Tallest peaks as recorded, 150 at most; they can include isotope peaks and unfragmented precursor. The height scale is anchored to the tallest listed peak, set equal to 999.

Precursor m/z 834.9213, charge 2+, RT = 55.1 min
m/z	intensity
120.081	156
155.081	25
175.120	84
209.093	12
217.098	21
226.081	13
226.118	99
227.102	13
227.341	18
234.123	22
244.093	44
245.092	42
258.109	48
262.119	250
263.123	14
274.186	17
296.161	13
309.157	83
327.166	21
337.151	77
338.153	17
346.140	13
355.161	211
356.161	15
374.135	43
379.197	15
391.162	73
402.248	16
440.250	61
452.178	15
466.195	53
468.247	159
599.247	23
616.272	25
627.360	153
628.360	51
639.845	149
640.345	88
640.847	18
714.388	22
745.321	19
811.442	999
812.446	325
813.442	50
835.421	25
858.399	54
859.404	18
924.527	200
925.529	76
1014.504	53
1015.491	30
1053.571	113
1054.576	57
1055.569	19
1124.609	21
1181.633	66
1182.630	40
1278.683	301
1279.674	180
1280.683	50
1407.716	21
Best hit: FNEPGAELPSPGAQVR [99%]
Monoisotopic mass: 1667.8267 Da
Matched intensity: 84%
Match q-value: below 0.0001
Organism: Paracoccus denitrificans
Measured neutral mass: 1667.828 Da
Stretches of unproven order: F1-N2, P11-A13
Matched peaks: 120.08 imm(F) | 155.08 internal PG | 175.12 y(1) | 209.09 internal EP-18 | 226.08 internal NE-18 | 226.12 internal PGA | 227.10 internal EP | 234.12 a(2) | 244.09 internal NE | 245.09 b(2)-17 | 258.11 internal GAE | 262.12 b(2) | 263.12 b(2) iso1 | 274.19 y(2) | 355.16 internal EPGA | 374.14 b(3)-17 | 391.16 b(3) | 402.25 y(3) | 468.25 internal PGAEL | 599.25 b(6)-17 | 616.27 b(6) | 627.36 y(6) | 628.36 y(6) iso1 | 639.85 y(13)(2+) | 640.35 y(13)(2+) iso1 | 640.85 y(13)(2+) iso2 | 714.39 y(7) | 745.32 b(7) | 811.44 y(8) | 812.45 y(8) iso1 | 813.44 y(8) iso2 | 858.40 b(8) | 859.40 b(8) iso1 | 924.53 y(9) | 925.53 y(9) iso1 | 1053.57 y(10) | 1054.58 y(10) iso1 | 1124.61 y(11) | 1181.63 y(12) | 1182.63 y(12) iso1 | 1278.68 y(13) | 1407.72 y(14)

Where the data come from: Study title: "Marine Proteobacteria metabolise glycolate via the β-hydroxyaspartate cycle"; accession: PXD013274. Sample: Paracoccus denitrificans PD1222. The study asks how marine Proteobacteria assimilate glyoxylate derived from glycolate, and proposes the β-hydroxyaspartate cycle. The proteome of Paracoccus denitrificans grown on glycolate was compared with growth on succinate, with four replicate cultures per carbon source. The digest was prepared with trypsin. MS/MS acquired on Q Exactive.